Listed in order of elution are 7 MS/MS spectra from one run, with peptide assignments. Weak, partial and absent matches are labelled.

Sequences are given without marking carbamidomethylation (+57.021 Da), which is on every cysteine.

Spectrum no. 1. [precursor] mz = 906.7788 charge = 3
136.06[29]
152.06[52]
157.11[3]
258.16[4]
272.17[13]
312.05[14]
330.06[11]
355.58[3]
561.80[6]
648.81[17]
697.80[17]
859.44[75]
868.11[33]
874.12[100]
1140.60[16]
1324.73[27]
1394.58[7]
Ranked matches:
1. RLGPLSAEGTTGLAPAGQTS(ph)EESRPR [unlikely]
2. RLGPLSAEGTTGLAPAGQTSEES(ph)RPR [unlikely]
3. RLGPLSAEGTTGLAPAGQT(ph)SEESRPR [unlikely]
Fragment annotation (best match): 272.17 y2 +PR, 258.16 y4++ +SR, 1394.58 y12, 697.80 y12++, 1140.60 b12, 1324.73 b14 +LA, 157.11 y1-H2O, 648.81 y12-H3PO4++, 561.80 b12-H2O++, 874.12 prec-H3PO4+++

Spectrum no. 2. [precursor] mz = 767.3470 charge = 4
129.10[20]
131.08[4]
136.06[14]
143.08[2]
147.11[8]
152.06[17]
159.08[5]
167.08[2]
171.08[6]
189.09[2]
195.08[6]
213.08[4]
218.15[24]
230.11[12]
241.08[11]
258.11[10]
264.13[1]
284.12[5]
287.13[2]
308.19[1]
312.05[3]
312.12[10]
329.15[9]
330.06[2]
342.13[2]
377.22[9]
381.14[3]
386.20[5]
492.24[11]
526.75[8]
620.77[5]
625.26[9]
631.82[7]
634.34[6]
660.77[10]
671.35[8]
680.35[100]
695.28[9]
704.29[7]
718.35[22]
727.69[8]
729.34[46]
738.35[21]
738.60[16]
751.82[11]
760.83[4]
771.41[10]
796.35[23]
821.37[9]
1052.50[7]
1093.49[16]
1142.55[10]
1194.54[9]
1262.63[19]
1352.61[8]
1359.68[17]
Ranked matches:
1. QEASTGQSPEDHASLAPPLS(ph)PDHSSLEAK [probable]
Modifications: phosphorylation on S20
Precursor error: -0.9 ppm
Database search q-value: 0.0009
Fragment annotation: 147.11 y1 +K, 218.15 y2 +A, 634.34 y6, 386.20 y7++ +H, 492.24 y9++ +PD, 729.34 y13++, 258.11 b2 +QE, 329.15 b3 +A, 129.10 y1-H2O, 1052.50 y10-H3PO4, 526.75 y10-H3PO4++, 1262.63 y12-H3PO4, 631.82 y12-H3PO4++, 1359.68 y13-H3PO4, 680.35 y13-H3PO4++, 241.08 b2-NH3, 312.12 b3-NH3, 625.26 b12-H2O++, 660.77 b13-H2O++, 704.29 b14-H2O++, 760.83 b15-H2O++, 796.35 b16-H2O++, 230.11 a2, 131.08 internal AS-CO, 159.08 internal AS, 171.08 internal ST-H2O, 189.09 internal ST, 213.08 internal PD, 287.13 internal TGQ, 308.19 internal PPL, 342.13 internal PED

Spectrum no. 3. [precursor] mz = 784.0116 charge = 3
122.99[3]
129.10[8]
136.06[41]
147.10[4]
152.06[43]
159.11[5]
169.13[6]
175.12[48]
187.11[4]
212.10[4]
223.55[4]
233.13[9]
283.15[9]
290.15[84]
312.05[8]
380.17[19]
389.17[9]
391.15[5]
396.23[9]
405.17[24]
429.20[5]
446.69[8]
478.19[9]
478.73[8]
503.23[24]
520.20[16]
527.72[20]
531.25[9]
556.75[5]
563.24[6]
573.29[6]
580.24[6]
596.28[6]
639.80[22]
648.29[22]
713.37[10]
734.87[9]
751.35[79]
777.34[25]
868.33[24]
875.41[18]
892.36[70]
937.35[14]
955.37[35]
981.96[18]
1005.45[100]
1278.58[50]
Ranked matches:
1. RGS(ph)ISSMSSVSSVLDEKDDDR [likely]
2. RGSIS(ph)SMSSVSSVLDEKDDDR [unlikely]
3. RGSISS(ph)MSSVSSVLDEKDDDR [unlikely]
Fragment annotation (best match): 175.12 y1 +R, 290.15 y2 +D, 405.17 y3 +D, 520.20 y4 +D, 648.29 y5 +K, 777.34 y6 +E, 389.17 y6++, 892.36 y7 +D, 446.69 y7++, 1005.45 y8 +L, 503.23 y8++, 596.28 y10++ +SV, 1278.58 y11 +S, 639.80 y11++, 580.24 b11++, 380.17 y6-H2O++, 283.15 b3-H3PO4, 396.23 b4-H3PO4, 391.15 b7-H2O++, 868.33 b8-H2O, 875.41 b9-H3PO4, 955.37 b9-H2O, 478.19 b9-H2O++, 527.72 b10-H2O++, 531.25 b11-H3PO4++, 981.96 b19-H3PO4++, 751.35 prec-H3PO4+++, 159.11 internal SV-CO, 187.11 internal SV

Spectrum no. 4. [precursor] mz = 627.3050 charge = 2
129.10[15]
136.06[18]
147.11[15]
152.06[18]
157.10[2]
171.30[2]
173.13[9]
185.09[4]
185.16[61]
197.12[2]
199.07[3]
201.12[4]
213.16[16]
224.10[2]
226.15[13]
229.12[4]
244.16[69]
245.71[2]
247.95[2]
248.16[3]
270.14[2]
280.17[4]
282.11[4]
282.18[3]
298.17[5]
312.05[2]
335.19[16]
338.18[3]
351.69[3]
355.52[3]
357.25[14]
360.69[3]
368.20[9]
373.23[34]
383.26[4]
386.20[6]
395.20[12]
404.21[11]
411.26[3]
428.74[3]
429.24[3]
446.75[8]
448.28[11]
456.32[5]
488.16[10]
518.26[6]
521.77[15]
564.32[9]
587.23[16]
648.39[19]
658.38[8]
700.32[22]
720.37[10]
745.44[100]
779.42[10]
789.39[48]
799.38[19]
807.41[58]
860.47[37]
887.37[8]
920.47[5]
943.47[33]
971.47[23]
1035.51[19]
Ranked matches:
1. LVS(ph)ESSDVLPK [likely]
2. LVSES(ph)SDVLPK [unlikely]
Fragment annotation (best match): 147.11 y1 +K, 244.16 y2 +P, 357.25 y3 +L, 456.32 y4 +V, 658.38 y6 +SD, 213.16 b2 +LV, 129.10 y1-H2O, 226.15 y2-H2O, 943.47 y9-H3PO4, 521.77 y10-H3PO4++, 282.18 b3-H3PO4, 700.32 b7-H3PO4, 799.38 b8-H3PO4, 185.16 a2

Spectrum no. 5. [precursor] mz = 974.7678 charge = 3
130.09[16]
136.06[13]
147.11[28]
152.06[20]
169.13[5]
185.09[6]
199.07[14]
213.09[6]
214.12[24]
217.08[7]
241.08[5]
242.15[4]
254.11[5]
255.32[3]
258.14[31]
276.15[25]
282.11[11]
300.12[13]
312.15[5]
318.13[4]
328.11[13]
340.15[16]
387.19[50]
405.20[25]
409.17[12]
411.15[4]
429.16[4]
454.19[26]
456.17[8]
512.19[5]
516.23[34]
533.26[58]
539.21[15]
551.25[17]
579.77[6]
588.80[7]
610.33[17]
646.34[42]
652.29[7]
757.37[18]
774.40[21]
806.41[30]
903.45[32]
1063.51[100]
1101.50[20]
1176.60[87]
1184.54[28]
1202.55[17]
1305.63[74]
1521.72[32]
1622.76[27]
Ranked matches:
1. (pyro)-QEVNPVRQEIESETTS(ph)EEQIQEEK [probable]
Modifications: cyclisation to pyroglutamate on the N-terminus and phosphorylation on S16
Precursor error: +0.0 ppm
Fragment annotation: 147.11 y1 +K, 276.15 y2 +E, 405.20 y3 +E, 533.26 y4 +Q, 646.34 y5 +I, 774.40 y6 +Q, 903.45 y7 +E, 241.08 b2 +(pyro)-QE, 340.15 b3 +V, 454.19 b4 +N, 551.25 b5 +P, 806.41 b7 +VR, 1063.51 b9 +QE, 1176.60 b10 +I, 588.80 b10++, 1305.63 b11 +E, 1521.72 b13 +SE, 1622.76 b14 +T, 130.09 y1-NH3, 387.19 y3-H2O, 516.23 y4-NH3, 757.37 y6-NH3, 1101.50 y9-H3PO4, 1202.55 y10-H3PO4, 213.09 a2, 312.15 a3, 199.07 internal ES-H2O, 214.12 internal VN, 217.08 internal ES, 242.15 internal QI, 300.12 internal SET-H2O, 318.13 internal SET, 610.33 internal PVRQE

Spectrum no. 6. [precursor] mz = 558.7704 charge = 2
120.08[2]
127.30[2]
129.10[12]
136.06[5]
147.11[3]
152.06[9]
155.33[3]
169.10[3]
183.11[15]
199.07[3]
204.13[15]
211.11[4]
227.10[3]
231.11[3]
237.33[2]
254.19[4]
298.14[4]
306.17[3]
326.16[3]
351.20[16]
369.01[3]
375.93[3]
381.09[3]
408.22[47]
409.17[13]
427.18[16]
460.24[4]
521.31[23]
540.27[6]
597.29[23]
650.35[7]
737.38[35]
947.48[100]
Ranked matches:
1. VS(ph)LSEIGFGK [confident]
Modifications: phosphorylation on S2
Precursor error: -0.1 ppm
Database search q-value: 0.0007
Fragment annotation: 147.11 y1 +K, 204.13 y2 +G, 351.20 y3 +F, 408.22 y4 +G, 521.31 y5 +I, 650.35 y6 +E, 737.38 y7 +S, 129.10 y1-H2O, 460.24 y9-H3PO4++, 169.10 b2-H3PO4, 120.08 immonium F

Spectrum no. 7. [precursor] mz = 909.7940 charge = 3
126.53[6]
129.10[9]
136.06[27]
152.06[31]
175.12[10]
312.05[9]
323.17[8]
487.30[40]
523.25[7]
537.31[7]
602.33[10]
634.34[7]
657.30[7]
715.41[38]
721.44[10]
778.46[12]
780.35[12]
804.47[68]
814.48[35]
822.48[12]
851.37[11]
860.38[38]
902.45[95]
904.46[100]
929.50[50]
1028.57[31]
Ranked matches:
1. RT(ph)PSLALTPPQAEQEVDVLDVNVR [possible]
2. RTPS(ph)LALTPPQAEQEVDVLDVNVR [unlikely]
Fragment annotation (best match): 175.12 y1 +R, 487.30 y4 +VNV, 602.33 y5 +D, 715.41 y6 +L, 814.48 y7 +V, 929.50 y8 +D, 1028.57 y9 +V, 904.46 y16++, 634.34 y11-H2O++, 537.31 b5-H3PO4, 721.44 b7-H3PO4, 822.48 b8-H3PO4, 902.45 b8-H2O, 323.17 internal PPQ, 523.25 internal PPQAE

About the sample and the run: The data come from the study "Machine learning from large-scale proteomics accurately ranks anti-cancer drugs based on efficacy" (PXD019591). Species of origin: Homo sapiens. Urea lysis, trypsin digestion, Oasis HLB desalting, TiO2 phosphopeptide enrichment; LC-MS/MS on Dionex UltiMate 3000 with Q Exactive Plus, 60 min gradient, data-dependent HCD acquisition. Sample conditions: material: cancer cell line. The digest was prepared with trypsin. The experiment used Q Exactive Plus as its mass spectrometer.